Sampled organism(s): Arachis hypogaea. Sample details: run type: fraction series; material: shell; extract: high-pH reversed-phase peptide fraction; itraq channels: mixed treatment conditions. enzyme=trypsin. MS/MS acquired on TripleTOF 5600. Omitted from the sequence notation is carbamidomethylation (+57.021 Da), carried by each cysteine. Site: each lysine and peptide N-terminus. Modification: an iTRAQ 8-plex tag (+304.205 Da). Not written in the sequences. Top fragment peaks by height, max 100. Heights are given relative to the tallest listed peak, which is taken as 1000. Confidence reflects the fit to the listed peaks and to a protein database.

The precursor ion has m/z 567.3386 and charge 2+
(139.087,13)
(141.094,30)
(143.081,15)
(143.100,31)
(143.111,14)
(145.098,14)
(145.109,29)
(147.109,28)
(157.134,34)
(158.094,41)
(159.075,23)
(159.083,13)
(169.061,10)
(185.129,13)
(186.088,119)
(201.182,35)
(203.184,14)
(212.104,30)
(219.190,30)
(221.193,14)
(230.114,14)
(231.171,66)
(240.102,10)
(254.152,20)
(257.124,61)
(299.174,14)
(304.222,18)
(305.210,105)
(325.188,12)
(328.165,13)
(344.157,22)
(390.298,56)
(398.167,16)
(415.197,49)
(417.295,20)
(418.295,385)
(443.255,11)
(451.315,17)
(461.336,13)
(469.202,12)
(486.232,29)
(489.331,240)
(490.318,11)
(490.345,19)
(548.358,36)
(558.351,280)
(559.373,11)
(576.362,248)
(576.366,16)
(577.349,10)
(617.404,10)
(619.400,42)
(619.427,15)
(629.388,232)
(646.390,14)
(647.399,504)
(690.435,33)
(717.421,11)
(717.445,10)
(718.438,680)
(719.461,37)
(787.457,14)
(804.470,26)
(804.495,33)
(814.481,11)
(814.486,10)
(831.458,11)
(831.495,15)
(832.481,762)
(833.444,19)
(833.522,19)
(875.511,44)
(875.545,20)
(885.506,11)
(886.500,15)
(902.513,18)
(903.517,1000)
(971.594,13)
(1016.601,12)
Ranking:
1. IASAANAIV, very high, 99%
PTMs: only the fixed ones
Chemical formula: C43[13C]7H88N13[15N]O15
Mass error: -11.7 ppm
Explained intensity: 78%
Cleavages seen: 8 of 8
Protein match: 60S ribosomal protein L23 (Ahy_A02g009338, A0A445CPT6)
Protein's organism: Arachis hypogaea
Order taken from the database: none
Peaks accounted for: 143.081 [int. AA], 157.134 [int. AI-CO], 158.094 [int. AN-CO], 159.075 [int. AS], 185.129 [int. AI], 186.088 [int. AN], 212.104 [int. ASA-H2O], 230.114 [int. ASA], 231.171 [y2], 257.124 [int. AAN], 305.210 [cleaved tag], 344.157 [int. SAAN], 390.298 [a1], 418.295 [b1], 461.336 [a2], 489.331 [b2], 558.351 [b3-H2O], 576.366 [b3], 629.388 [b4-H2O], 647.399 [b4], 718.438 [b5], 832.481 [b6], 885.506 [b7-H2O], 903.517 [b7], 1016.601 [b8]